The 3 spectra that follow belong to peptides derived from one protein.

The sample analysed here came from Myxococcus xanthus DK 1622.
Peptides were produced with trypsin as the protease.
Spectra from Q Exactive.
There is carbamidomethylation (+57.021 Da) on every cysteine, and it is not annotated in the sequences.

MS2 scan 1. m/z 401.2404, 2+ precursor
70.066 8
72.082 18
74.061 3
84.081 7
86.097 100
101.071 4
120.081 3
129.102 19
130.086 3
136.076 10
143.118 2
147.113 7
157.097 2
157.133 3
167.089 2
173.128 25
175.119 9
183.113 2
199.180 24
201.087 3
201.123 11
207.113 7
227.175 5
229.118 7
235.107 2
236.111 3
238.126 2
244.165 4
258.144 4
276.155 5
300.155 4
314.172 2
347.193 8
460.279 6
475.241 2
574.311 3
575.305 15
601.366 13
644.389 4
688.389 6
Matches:
- LLDIAEK, near certain
Marked peaks:
70.066 8 ?
72.082 18 ?
74.061 3 ?
84.081 7 imm K-NH3
86.097 100 imm L/I
101.071 4 ?
120.081 3 ?
129.102 19 y1-H2O
130.086 3 y1-NH3
136.076 10 ?
143.118 2 ?
147.113 7 y1
157.097 2 ?
157.133 3 ?
167.089 2 ?
173.128 25 ?
175.119 9 ?
183.113 2 ?
199.180 24 a2
201.087 3 internal-AE
201.123 11 internal-LD-CO
207.113 7 ?
227.175 5 b2
229.118 7 internal-LD
235.107 2 ?
236.111 3 ?
238.126 2 ?
244.165 4 ?
258.144 4 y2-H2O
276.155 5 y2
300.155 4 internal-DIA
314.172 2 internal-IAE
347.193 8 y3
460.279 6 y4
475.241 2 ?
574.311 3 ?
575.305 15 y5
601.366 13 ?
644.389 4 ?
688.389 6 y6

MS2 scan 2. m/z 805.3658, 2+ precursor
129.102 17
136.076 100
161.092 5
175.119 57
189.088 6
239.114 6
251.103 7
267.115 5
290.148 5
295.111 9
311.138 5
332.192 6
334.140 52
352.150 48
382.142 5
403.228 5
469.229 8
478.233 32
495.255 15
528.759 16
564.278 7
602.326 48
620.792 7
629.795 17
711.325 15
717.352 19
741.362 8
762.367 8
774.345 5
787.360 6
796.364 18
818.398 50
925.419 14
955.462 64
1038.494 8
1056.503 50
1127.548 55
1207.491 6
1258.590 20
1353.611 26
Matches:
- TSYMATHTDAQLDR, near certain
Marked peaks:
129.102 17 ?
136.076 100 imm Y
161.092 5 a2
175.119 57 y1
189.088 6 b2
239.114 6 internal-TH
251.103 7 internal-SY
267.115 5 internal-YM-CO
290.148 5 y2
295.111 9 internal-YM
311.138 5 ?
332.192 6 ?
334.140 52 b3-H2O
352.150 48 b3
382.142 5 internal-SYM
403.228 5 y3
469.229 8 y8-H2O^2
478.233 32 y8^2
495.255 15 ?
528.759 16 y9^2
564.278 7 y10^2
602.326 48 y5
620.792 7 y11-H2O^2
629.795 17 y11^2
711.325 15 y12^2
717.352 19 y6
741.362 8 ?
762.367 8 ?
774.345 5 ?
787.360 6 ?
796.364 18 precursor-H2O^2
818.398 50 y7
925.419 14 ?
955.462 64 y8
1038.494 8 y9-H2O
1056.503 50 y9
1127.548 55 y10
1207.491 6 b11
1258.590 20 y11
1353.611 26 ?

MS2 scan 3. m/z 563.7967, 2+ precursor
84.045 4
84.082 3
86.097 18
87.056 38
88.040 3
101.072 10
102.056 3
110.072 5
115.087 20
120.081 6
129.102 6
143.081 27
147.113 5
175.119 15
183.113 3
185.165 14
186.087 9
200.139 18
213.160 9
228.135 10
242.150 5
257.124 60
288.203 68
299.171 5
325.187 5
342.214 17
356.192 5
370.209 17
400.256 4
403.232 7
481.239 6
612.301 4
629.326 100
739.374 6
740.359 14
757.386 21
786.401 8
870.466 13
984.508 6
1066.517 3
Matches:
- AANLQPEDLR, near certain
Marked peaks:
84.045 4 imm E-H2O
84.082 3 ?
86.097 18 imm L/I
87.056 38 imm N
88.040 3 imm D
101.072 10 imm Q
102.056 3 imm E
110.072 5 ?
115.087 20 a2
120.081 6 ?
129.102 6 ?
143.081 27 b2
147.113 5 ?
175.119 15 y1
183.113 3 ?
185.165 14 ?
186.087 9 internal-AN
200.139 18 internal-NL-CO
213.160 9 ?
228.135 10 internal-NL
242.150 5 internal-LQ
257.124 60 b3
288.203 68 y2
299.171 5 internal-ANL
325.187 5 ?
342.214 17 a4
356.192 5 internal-NLQ
370.209 17 b4
400.256 4 ?
403.232 7 y3
481.239 6 b5-NH3
612.301 4 y5-NH3
629.326 100 y5
739.374 6 y6-H2O
740.359 14 y6-NH3
757.386 21 y6
786.401 8 ?
870.466 13 y7
984.508 6 y8
1066.517 3 ?

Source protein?
Aminotransferase, class II (MXAN_3748, Q1D5Z3).

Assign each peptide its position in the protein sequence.
LLDIAEK (299-305), TSYMATHTDAQLDR (366-379), AANLQPEDLR (465-474).

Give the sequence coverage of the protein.
A total of 31 of 512 residues (6%).